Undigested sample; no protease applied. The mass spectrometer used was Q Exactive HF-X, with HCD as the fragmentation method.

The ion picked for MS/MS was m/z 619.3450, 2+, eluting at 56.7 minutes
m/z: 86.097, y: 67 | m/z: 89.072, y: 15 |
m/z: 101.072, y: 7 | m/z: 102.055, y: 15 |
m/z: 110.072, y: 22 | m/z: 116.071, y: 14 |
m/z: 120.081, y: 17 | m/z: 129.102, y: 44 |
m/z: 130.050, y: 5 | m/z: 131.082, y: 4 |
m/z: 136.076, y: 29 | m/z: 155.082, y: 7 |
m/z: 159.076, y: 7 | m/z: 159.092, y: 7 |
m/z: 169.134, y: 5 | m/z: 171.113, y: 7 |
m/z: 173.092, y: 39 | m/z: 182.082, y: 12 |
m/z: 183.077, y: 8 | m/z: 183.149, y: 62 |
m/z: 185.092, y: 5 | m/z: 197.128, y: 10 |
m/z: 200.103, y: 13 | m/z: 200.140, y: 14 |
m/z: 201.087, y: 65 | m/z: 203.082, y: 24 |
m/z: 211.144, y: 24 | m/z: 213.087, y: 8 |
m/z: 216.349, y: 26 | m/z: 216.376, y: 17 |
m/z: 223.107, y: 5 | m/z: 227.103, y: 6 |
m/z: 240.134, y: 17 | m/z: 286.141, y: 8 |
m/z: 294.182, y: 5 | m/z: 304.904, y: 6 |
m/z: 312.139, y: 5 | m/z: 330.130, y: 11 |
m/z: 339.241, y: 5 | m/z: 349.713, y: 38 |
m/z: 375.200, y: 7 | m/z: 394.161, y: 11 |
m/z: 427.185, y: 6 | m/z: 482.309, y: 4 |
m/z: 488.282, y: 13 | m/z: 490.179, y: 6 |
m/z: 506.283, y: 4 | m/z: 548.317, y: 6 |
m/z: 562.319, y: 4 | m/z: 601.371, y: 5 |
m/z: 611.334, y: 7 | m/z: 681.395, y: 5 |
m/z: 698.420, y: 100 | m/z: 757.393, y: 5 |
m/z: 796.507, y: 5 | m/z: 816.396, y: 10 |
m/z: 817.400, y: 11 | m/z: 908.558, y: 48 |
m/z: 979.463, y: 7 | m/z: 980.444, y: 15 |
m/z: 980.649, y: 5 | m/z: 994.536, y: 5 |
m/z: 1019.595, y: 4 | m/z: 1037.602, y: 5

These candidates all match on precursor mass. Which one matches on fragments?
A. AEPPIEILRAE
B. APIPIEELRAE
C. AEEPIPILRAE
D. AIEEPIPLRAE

C

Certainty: 99%
Matched peaks: 86.097 -> immonium L/I; 102.055 -> immonium E; 130.050 -> y(1)-H2O+; 173.092 -> a(2)+; 183.077 -> b(2)-H2O+; 183.149 -> internal-PI-CO; 201.087 -> b(2)+; 211.144 -> internal-PI; 227.103 -> internal-EP; 330.130 -> b(3)+; 349.713 -> y(6)++; 375.200 -> y(3)+; 427.185 -> b(4)+; 488.282 -> y(4)+; 601.371 -> y(5)+; 681.395 -> y(6)-NH3+; 698.420 -> y(6)+; 908.558 -> y(8)+; 1019.595 -> b(9)+; 1037.602 -> y(9)+